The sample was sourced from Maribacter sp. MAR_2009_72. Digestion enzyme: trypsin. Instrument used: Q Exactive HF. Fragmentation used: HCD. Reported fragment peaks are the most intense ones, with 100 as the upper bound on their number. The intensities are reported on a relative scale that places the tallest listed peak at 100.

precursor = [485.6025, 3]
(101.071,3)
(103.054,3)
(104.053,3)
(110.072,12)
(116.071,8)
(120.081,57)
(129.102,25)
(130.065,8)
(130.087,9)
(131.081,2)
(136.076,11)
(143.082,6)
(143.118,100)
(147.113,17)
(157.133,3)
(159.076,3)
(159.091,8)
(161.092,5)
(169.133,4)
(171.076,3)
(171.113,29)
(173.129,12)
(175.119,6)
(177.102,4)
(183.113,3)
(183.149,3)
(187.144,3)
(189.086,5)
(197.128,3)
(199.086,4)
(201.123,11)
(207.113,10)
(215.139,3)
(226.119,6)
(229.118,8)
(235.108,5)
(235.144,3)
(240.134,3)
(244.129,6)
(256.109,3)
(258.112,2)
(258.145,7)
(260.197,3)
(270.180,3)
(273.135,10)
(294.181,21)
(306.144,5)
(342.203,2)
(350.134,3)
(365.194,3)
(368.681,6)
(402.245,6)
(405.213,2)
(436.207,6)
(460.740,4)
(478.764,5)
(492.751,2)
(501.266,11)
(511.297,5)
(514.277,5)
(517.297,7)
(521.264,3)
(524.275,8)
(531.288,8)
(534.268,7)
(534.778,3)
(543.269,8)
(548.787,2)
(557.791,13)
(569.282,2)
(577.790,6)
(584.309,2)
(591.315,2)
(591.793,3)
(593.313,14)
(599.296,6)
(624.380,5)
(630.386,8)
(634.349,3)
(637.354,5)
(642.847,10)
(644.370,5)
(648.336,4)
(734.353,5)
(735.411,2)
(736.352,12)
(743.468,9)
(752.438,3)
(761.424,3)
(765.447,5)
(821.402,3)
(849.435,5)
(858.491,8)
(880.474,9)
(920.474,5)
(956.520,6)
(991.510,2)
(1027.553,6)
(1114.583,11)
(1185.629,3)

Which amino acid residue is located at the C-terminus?
Lysine, K.

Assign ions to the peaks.
  120.081 imm. F
  129.102 y1-H2O
  130.087 y1-NH3
  131.081 int. AS-CO
  143.118 a2
  147.113 y1
  159.076 int. AS
  171.113 b2
  187.144 int. IT-CO
  197.128 int. IT-H2O
  207.113 int. SF-CO
  215.139 int. IT
  235.108 int. SF
  240.134 int. VAS-H2O
  244.129 int. DK
  258.145 int. VAS
  270.180 b3
  294.181 y2
  306.144 int. ASF
  350.134 int. SFD
  405.213 y3-H2O
  514.277 y8++
  524.275 y4
  548.787 y9-H2O++
  557.791 y9++
  584.309 y10-H2O++
  593.313 y10++
  637.354 y5
  642.847 y11++
  765.447 y6
  880.474 y7
  1027.553 y8
  1114.583 y9
  1185.629 y10

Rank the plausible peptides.
- GIVASFDKITEFK, firm, 99%

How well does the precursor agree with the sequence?
A theoretical m/z of 485.6012 puts the error at +2.7 ppm.